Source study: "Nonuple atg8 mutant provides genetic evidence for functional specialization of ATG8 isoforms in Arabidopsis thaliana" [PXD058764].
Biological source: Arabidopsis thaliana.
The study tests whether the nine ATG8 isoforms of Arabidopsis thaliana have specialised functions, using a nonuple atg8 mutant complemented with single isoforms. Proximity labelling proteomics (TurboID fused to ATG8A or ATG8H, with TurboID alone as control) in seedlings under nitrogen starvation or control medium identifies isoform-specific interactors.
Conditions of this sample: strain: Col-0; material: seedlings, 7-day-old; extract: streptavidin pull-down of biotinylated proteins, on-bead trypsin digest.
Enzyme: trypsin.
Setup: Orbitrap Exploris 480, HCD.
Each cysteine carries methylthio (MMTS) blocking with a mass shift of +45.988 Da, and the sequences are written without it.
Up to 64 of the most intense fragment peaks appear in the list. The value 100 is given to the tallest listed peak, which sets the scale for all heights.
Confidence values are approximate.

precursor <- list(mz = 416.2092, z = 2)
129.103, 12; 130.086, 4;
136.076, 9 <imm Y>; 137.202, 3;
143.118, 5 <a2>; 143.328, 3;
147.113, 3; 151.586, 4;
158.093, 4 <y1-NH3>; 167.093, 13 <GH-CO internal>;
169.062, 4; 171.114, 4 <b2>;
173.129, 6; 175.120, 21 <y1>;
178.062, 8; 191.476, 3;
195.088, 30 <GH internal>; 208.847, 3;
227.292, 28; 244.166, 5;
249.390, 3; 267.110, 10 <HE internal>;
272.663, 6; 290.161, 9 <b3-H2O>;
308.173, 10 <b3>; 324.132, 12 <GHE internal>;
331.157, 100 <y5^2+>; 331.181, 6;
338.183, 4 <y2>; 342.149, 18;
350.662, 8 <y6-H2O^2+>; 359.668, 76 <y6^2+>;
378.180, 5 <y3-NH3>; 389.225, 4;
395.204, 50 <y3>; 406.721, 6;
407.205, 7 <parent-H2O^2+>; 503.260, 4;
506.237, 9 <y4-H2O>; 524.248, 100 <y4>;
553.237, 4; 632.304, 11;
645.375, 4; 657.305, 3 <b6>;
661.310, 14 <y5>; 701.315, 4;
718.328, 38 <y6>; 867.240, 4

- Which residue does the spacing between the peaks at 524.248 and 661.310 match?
  It works out to 137.062, which fits histidine (H) (residue mass 137.059).

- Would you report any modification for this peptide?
  No, none to report.

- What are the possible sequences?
  LGHEGYR
P(correct): 99%

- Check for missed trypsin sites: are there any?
  Zero missed sites.